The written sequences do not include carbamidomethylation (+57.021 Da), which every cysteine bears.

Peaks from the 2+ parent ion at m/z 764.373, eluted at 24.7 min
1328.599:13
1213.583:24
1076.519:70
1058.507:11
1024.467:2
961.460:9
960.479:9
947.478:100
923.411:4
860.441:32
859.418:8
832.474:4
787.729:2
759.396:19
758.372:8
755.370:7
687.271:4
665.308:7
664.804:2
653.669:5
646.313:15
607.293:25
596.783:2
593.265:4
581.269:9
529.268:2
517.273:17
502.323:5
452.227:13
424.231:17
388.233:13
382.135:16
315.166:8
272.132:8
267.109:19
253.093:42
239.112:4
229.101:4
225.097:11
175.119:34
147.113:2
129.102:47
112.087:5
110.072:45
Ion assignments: {"110.072": "imm. H", "112.087": "imm. R-NH3", "175.119": "y1+", "225.097": "int. DH-CO", "239.112": "int. HE-CO", "253.093": "int. DH", "267.109": "int. HE", "272.132": "y2-NH3+", "315.166": "b3+", "382.135": "int. DHE", "388.233": "y3+", "424.231": "a4+", "452.227": "b4+", "517.273": "y4+", "581.269": "b5+", "607.293": "y10++", "646.313": "y5+", "664.804": "y11++", "755.370": "precursor-H2O++", "759.396": "y6+", "860.441": "y7+", "947.478": "y8+", "1058.507": "y9-H2O+", "1076.519": "y9+", "1213.583": "y10+", "1328.599": "y11+"}
Proposed sequence: AKDHESTLEEVNR
Posterior probability: 99%
Runners-up: nothing close
Molecular formula: C62H102N20O25
Backbone bonds with an ion: 10 of 12
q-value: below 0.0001
Stretches of unproven order: A1-K2, V11-N12

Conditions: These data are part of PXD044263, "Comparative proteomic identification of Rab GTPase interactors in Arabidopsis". Derived from Arabidopsis thaliana. Conditions of this sample: strain: Col-0; material: roots; treatment: naphthyl acetic acid; dose: 5 µM; time: 3 days after treatment (17 days growth); medium: 0.3x Murashige and Skoog, 1% sucrose, liquid; extract: anti-GFP co-immunoprecipitation of crosslinked microsomes. The digest was prepared with trypsin. Spectra from Q Exactive.